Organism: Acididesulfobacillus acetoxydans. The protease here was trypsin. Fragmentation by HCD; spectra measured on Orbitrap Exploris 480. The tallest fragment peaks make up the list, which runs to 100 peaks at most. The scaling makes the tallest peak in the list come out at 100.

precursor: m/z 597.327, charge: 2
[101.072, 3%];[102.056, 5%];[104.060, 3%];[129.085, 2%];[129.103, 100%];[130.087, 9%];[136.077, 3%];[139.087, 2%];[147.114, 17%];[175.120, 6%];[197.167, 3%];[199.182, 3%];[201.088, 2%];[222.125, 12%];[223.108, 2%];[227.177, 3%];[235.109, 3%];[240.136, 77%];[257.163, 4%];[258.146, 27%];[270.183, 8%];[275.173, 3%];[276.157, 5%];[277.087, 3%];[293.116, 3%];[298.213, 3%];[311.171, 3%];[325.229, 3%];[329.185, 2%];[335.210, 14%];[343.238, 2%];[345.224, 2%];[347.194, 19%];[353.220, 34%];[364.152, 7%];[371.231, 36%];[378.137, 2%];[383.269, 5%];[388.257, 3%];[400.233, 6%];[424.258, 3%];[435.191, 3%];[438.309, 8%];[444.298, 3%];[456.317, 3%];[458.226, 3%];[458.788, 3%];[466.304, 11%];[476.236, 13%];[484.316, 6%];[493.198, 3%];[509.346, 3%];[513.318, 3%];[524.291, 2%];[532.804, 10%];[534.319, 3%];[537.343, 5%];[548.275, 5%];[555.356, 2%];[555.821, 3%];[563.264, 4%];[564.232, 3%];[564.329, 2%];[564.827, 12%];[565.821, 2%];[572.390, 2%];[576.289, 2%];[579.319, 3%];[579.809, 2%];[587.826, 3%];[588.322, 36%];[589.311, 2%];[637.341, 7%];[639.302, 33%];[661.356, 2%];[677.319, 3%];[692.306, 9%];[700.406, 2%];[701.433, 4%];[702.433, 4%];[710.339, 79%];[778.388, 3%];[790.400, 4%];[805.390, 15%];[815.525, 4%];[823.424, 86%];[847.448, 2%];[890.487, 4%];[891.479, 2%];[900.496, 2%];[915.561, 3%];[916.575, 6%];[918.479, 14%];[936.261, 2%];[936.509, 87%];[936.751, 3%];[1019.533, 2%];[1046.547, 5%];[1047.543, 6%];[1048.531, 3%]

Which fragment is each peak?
{"y1": 147.114, "y2": 276.157, "y3": 347.194, "y4": 476.236, "y5": 639.302, "y6": 710.339, "y7": 823.424, "y8": 936.509, "y9^2": 532.804, "b2": 258.146, "b3": 371.231, "b4": 484.316, "b5": 555.356, "b9": 1047.543, "y1-H2O": 129.103, "y1-NH3": 130.087, "y3-H2O": 329.185, "y4-H2O": 458.226, "y9-NH3^2": 524.291, "b2-H2O": 240.136, "b3-H2O": 353.220, "b4-H2O": 466.304, "b5-H2O": 537.343, "b6-H2O": 700.406, "a1": 102.056, "a3": 343.238, "a4": 456.317, "parent-H2O^2": 588.322, "internal-LL-CO": 199.182, "internal-EA": 201.088, "internal-LL": 227.177, "internal-AY": 235.109, "internal-YE": 293.116, "internal-LLA": 298.213, "internal-AYE": 364.152, "internal-AYEA": 435.191, "internal-YEAE": 493.198, "Y immonium": 136.077}

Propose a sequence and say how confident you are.
EKLLAYEAEK
Confidence in the match: 0.99
Probable second peptide in the scan: RQYDEILQK, charge 2, m/z 596.82; its peaks: y2 275.173, y3 388.257, b4 563.264, b5 692.306, b6 805.390, b7 918.479